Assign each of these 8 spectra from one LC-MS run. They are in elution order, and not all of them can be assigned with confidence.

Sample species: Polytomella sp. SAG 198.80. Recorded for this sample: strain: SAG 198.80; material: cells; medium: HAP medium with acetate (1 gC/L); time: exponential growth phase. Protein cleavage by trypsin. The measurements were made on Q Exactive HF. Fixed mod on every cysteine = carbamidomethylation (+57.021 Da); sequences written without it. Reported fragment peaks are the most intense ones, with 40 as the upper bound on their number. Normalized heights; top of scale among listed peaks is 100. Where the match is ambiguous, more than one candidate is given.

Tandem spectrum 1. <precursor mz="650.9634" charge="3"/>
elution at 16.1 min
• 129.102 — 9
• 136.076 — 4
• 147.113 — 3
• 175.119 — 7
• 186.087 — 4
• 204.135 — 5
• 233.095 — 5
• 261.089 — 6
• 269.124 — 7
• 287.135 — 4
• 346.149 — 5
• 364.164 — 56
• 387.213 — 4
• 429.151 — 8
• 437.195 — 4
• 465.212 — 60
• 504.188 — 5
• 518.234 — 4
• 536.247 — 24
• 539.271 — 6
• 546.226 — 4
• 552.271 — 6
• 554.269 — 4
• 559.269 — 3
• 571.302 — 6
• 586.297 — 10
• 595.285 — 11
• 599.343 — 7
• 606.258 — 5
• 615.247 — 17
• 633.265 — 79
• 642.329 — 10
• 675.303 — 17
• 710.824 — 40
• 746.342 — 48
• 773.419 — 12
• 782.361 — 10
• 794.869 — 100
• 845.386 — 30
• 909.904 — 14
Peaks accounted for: 175.119 [y1], 233.095 [a2], 261.089 [b2], 387.213 [y6(2+)], 536.247 [y9-17(2+)], 586.297 [y10-18(2+)], 595.285 [y10(2+)], 675.303 [y11(2+)], 710.824 [y12(2+)], 746.342 [y13(2+)], 773.419 [y6], 794.869 [y14(2+)], 845.386 [y15(2+)], 909.904 [y16(2+)]
Leading candidate: METPAACTAEDAEEIRR with an M+1 precursor
Probability correct: 0.99
Chemical formula: C77H128N24O31S2; From protein: Glucosidase 2 subunit beta (PPAR00522_LOCUS2848, A0A7S0UTQ5); Order taken from the database: T8-D11, A12-R16

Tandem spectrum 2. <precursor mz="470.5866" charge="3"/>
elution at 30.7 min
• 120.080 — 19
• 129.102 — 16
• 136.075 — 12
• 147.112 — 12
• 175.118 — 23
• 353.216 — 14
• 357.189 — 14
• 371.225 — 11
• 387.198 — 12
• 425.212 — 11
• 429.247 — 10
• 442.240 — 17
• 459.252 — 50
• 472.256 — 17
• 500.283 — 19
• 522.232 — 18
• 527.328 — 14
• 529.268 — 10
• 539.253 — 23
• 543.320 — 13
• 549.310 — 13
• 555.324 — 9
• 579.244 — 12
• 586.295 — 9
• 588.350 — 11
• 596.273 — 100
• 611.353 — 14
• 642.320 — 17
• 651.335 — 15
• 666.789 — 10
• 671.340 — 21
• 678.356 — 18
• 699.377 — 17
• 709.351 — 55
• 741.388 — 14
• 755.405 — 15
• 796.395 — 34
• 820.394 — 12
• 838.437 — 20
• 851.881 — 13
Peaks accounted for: 120.080 [imm. F], 136.075 [imm. Y], 175.118 [y1], 387.198 [int(PFAA)], 425.212 [y3], 429.247 [b4], 500.283 [b5], 522.232 [y4-17], 539.253 [y4], 579.244 [y5-17], 586.295 [int(PFAAAQ)], 596.273 [y5], 699.377 [b7], 709.351 [y6], 820.394 [y7-17]
Leading candidate: LPFAAAQIGNSYR with an M+2 precursor
Probability correct: 0.99
Chemical formula: C64H98N18O18; From protein: glycine--tRNA ligase (PPAR00522_LOCUS5943, A0A7S0YAM2); Order taken from the database: L1-A4, A6-Q7, S11-Y12

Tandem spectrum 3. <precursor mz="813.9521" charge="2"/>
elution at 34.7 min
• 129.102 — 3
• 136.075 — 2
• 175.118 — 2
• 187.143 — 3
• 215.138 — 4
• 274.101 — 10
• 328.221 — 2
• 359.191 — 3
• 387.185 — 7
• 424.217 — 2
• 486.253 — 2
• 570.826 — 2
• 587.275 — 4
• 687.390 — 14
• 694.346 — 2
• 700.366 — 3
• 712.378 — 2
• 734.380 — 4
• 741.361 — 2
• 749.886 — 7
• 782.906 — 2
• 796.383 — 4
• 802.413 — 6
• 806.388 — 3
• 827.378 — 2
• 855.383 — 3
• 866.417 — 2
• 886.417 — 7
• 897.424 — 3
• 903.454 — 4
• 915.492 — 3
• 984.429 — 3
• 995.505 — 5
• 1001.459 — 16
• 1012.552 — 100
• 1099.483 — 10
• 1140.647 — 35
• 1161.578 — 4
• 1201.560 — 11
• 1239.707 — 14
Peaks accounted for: 136.075 [imm. Y], 175.118 [y1], 274.101 [b3], 359.191 [a4], 387.185 [b4], 486.253 [b5], 570.826 [y9(2+)], 687.390 [y5], 802.413 [y6], 915.492 [y7], 1012.552 [y8], 1140.647 [y9], 1239.707 [y10]
Leading candidate: SDALVKPLDYLVHR with an M+1 precursor
Probability correct: 0.99
Chemical formula: C74H120N20O21; From protein: Uncharacterized protein (PPAR00522_LOCUS11348, A0A7S0UYM3); Order taken from the database: S1-A3, Y10-H13

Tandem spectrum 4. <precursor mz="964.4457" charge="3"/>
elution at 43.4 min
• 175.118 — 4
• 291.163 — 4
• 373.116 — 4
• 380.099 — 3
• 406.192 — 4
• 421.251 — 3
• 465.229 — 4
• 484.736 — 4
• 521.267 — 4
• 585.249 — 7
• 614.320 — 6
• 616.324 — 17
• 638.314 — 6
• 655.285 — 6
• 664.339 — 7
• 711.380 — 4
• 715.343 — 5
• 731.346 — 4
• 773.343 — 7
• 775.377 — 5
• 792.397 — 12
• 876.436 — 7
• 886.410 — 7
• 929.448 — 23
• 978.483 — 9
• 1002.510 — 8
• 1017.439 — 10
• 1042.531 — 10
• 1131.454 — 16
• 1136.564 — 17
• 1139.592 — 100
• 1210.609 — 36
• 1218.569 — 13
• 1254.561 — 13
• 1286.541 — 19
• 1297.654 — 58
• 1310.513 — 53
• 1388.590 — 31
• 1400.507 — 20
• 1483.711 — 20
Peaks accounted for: 175.118 [y1], 373.116 [b3], 421.251 [y3], 465.229 [y7(2+)], 664.339 [y5], 775.377 [y6-17], 792.397 [y6], 929.448 [y7], 1042.531 [y8], 1136.564 [y20(2+)], 1139.592 [y9], 1210.609 [y10], 1297.654 [y11], 1388.590 [b14-18], 1483.711 [y12]
Leading candidate: CPDTGSGFIM[+15.9949]GGPIWSAPIHQQDFVR with an M+2 precursor
Probability correct: 0.85
Chemical formula: C128H189N35O38S2; From protein: tRNA (guanine(26)-N(2))-dimethyltransferase (PPAR00522_LOCUS9927, A0A7S0UWQ1); Order taken from the database: C1-D3, T4-S6, G7-I14, Q22-D23, F24-V25

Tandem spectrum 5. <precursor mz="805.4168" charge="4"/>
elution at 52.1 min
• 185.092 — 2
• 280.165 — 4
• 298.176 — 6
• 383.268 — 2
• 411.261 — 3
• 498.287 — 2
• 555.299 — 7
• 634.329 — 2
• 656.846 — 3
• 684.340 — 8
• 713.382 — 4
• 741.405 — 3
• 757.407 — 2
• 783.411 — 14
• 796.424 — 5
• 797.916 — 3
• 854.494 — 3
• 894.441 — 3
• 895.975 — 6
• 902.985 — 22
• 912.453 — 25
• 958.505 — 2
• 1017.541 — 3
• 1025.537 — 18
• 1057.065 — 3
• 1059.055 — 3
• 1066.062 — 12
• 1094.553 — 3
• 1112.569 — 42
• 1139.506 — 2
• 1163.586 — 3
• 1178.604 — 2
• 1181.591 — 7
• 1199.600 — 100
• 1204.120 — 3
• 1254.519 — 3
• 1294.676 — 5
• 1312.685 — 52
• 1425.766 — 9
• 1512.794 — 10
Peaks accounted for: 656.846 [y12(2+)], 1181.591 [y11-18], 1199.600 [y11], 1294.676 [y12-18], 1312.685 [y12], 1425.766 [y13]
Leading candidate: TLNAN[+0.9840]AEIMGRSAALFMIINAAKGLHDVM[+15.9949]K with an M+1 precursor
Probability correct: 0.20
Other contenders: TLNANAEIMGRSAALFMIINAAKGLHDVM[+15.9949]K with an M+2 precursor, probability 0.20; TLN[+0.9840]ANAEIMGRSAALFMIINAAKGLHDVM[+15.9949]K with an M+1 precursor, probability 0.20

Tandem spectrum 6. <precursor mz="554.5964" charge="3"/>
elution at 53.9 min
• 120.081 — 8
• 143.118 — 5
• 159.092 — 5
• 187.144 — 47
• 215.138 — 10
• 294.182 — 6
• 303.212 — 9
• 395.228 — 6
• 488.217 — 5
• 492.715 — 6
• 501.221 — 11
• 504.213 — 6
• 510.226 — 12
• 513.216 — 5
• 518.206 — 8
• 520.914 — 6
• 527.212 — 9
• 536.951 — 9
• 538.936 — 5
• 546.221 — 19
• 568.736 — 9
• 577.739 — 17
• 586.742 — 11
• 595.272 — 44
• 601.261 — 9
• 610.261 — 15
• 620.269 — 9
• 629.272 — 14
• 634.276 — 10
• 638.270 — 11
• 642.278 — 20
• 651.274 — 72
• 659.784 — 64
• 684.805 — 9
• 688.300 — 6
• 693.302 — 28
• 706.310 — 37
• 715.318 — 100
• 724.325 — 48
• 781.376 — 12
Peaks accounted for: nothing assigned
Leading candidate: no confident match

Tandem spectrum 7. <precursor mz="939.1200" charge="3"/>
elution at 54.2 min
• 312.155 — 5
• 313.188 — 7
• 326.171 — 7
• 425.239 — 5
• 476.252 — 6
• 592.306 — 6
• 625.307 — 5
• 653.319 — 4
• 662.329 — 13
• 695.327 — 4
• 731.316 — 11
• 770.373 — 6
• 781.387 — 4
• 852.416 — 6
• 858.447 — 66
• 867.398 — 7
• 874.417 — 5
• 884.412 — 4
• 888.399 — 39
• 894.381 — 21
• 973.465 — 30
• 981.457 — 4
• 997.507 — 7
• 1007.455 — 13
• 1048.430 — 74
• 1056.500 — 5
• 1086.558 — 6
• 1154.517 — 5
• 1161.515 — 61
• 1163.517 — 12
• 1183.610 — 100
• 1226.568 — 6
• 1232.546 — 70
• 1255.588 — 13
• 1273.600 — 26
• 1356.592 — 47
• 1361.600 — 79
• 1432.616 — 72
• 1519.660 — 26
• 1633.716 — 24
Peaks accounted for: nothing assigned
Leading candidate: no reliable match

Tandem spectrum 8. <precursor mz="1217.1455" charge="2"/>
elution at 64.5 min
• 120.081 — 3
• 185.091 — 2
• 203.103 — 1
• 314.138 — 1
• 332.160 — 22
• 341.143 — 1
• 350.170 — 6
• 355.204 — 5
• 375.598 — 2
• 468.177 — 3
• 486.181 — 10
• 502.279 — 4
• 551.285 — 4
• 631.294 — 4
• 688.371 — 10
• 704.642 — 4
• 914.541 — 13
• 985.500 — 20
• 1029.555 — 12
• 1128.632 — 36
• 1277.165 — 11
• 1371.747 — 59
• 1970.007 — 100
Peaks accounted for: 120.081 [imm. F], 185.091 [b2-18], 203.103 [b2], 332.160 [b3-18], 350.170 [b3], 355.204 [y3], 486.181 [int(PSEGD)], 502.279 [y4], 688.371 [y6], 914.541 [y8], 985.500 [y19(2+)], 1029.555 [y9], 1128.632 [y10], 1371.747 [y13], 1970.007 [y19]
Leading candidate: TTFLPSEGDIGSVVDLLSVFHAK with an M+1 precursor
Probability correct: 0.90
Chemical formula: C111H174N26O35; Order taken from the database: P5-I10, G11-V13, S18-V19, H21-K23